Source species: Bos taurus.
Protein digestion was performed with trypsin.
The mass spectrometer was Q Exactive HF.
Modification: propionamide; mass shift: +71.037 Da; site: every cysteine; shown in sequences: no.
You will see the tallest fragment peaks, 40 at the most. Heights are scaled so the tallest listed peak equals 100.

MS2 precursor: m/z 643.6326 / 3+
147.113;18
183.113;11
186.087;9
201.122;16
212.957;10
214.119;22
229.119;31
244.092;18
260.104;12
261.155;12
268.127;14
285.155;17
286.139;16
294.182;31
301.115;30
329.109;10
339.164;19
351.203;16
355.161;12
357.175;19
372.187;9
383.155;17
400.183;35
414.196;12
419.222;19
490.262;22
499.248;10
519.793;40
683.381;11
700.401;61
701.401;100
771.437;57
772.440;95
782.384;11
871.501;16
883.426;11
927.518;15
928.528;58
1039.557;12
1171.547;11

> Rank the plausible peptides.
VNGEVMQSSNTNQM[Oxidation]VFK
Match confidence: 99%
Alternatives: nothing close

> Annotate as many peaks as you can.
y1 (147.113), y2 (294.182), y6 (782.384), y7 (883.426), y10 (1171.547), b2 (214.119), b4 (400.183), b5 (499.248), b4-NH3 (383.155), a4 (372.187)
Apparently also in the isolation window: LDQGVAPLAGTNK (2+, m/z 642.35): b2 (229.119), y2 (261.155), b3 (357.175), b4 (414.196), y4 (419.222), y5 (490.262), y7 (700.401), y8 (771.437)